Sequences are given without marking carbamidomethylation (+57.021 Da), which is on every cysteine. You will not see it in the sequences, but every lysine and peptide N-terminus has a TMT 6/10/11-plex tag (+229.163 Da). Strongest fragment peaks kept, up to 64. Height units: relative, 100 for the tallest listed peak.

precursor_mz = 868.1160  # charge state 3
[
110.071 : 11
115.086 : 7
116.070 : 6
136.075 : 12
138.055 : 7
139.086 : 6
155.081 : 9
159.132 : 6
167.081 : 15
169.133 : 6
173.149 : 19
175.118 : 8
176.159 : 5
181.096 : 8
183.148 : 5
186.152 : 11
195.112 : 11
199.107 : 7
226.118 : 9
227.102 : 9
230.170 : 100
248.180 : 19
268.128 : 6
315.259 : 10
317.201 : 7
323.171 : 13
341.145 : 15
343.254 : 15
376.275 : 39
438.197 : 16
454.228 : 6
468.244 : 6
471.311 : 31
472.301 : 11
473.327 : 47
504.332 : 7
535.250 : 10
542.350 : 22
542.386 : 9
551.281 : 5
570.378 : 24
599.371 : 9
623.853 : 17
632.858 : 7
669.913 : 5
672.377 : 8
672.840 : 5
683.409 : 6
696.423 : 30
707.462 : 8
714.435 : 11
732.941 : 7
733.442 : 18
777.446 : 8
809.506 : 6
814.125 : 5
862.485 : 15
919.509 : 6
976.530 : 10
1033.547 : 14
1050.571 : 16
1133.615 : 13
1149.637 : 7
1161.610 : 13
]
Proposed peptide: LQVYEGGGQPPPQDLPGS(+79.97)PK
Reliability: 99%
Other candidates: none
Modifications: phosphorylation on S18; Chemical formula: C108[13C]8H183N26[15N]2O37P; Calculated mass: 2601.3246 Da; Share of listed intensity explained: 68%; Bond coverage: 12 of 19; Neutral mass: 2601.326 Da
Assigned peaks:
[
110.071 : 11 = ?
115.086 : 7 = ?
116.070 : 6 = ?
136.075 : 12 = Y immonium
138.055 : 7 = ?
139.086 : 6 = ?
155.081 : 9 = int. PG
159.132 : 6 = ?
167.081 : 15 = ?
169.133 : 6 = ?
173.149 : 19 = ?
175.118 : 8 = ?
176.159 : 5 = ?
181.096 : 8 = ?
183.148 : 5 = ?
186.152 : 11 = ?
195.112 : 11 = int. PP
199.107 : 7 = ?
226.118 : 9 = int. QP
227.102 : 9 = ?
230.170 : 100 = tag ion
248.180 : 19 = ?
268.128 : 6 = ?
315.259 : 10 = a1
317.201 : 7 = ?
323.171 : 13 = int. QPP
341.145 : 15 = int. PQD
343.254 : 15 = b1
376.275 : 39 = y1
438.197 : 16 = int. PPQD
454.228 : 6 = int. PQDL
468.244 : 6 = ?
471.311 : 31 = b2
472.301 : 11 = ?
473.327 : 47 = y2
504.332 : 7 = ?
535.250 : 10 = int. PPPQD
542.350 : 22 = y3-H3PO4
542.386 : 9 = a3
551.281 : 5 = int. PPQDL
570.378 : 24 = b3
599.371 : 9 = y4-H3PO4
623.853 : 17 = y10-H3PO4^2+
632.858 : 7 = ?
669.913 : 5 = ?
672.377 : 8 = y11-H3PO4^2+
672.840 : 5 = y10^2+
683.409 : 6 = ?
696.423 : 30 = y5-H3PO4
707.462 : 8 = ?
714.435 : 11 = ?
732.941 : 7 = ?
733.442 : 18 = b4
777.446 : 8 = ?
809.506 : 6 = y6-H3PO4
814.125 : 5 = ?
862.485 : 15 = b5
919.509 : 6 = b6
976.530 : 10 = b7
1033.547 : 14 = b8
1050.571 : 16 = ?
1133.615 : 13 = a9
1149.637 : 7 = y9-H3PO4
1161.610 : 13 = b9
]

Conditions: Sample source (organism): Homo sapiens. The digestion used trypsin. MS instrument: Q Exactive.